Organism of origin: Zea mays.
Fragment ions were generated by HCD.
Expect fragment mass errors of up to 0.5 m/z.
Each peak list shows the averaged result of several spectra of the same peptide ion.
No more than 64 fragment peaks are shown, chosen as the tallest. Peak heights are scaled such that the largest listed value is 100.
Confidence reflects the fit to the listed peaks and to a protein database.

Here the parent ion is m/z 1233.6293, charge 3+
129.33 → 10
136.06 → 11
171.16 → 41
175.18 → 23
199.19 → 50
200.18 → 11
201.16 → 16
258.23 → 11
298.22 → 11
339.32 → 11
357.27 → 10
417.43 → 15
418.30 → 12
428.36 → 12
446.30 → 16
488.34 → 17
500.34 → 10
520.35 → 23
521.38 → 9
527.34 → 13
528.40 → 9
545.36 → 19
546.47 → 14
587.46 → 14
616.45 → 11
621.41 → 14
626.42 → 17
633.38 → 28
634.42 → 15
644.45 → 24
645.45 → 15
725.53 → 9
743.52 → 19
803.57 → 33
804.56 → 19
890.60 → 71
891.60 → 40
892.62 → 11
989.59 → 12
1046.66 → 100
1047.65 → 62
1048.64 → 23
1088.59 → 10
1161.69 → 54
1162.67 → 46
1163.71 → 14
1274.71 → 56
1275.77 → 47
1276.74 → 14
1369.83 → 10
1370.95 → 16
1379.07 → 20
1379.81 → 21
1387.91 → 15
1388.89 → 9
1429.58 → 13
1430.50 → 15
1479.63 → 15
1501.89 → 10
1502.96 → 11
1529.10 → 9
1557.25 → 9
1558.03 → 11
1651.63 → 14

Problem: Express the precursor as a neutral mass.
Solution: With 1.00728 as the proton mass, (m/z − 1.00728) × 3 = 3697.866 Da.

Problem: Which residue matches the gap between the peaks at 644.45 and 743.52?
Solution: The difference is 99.07, which corresponds to valine (V), residue mass 99.07.

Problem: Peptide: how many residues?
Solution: 35 residues in total.

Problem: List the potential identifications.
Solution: VVVTGMGVVTPLGHDPDVFYNNLLDGVSGISEIER
Confidence in the match: confident

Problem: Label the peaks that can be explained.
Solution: 1046.66 = y10; 890.60 = y8; 1047.65 = y10 isotope; 1274.71 = y12; 1161.69 = y11; 199.19 = b2; 1275.77 = y12 isotope; 1162.67 = y11 isotope; 171.16 = a2; 891.60 = y8 isotope; 803.57 = y7; 633.38 = y5; 644.45 = b7; 175.18 = y1; 1379.07 = y25(2+); 743.52 = b8; 804.56 = y7 isotope; 626.42 = b7-H2O; 417.43 = y3; 634.42 = y5 isotope; 1387.91 = y13; 587.46 = b6; 1429.58 = y26(2+); 428.36 = a5; 989.59 = y9; 136.06 = imm(Y); 1502.96 = y14 isotope; 616.45 = a7 or y5-NH3; 298.22 = b3; 1501.89 = y14; 1369.83 = y13-H2O or y25-H2O(2+); 725.53 = b8-H2O; 1557.25 = y29(2+); 1388.89 = y13 isotope

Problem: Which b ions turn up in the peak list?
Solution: b2, b3, b6, b7 and b8.

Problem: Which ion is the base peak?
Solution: Peak at m/z 1046.66, assigned y10: the last 10 residues (GVSGISEIER), charge 1+.

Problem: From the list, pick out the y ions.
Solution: y1, y3, y5, y7, y8, y9, y10, y11, y12, y13, y14, y25, y26 and y29.

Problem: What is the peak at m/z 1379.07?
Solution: The ion at m/z 1379.07 is y25(2+), corresponding to the last 25 residues (PLGHDPDVFYNNLLDGVSGISEIER), charge 2+.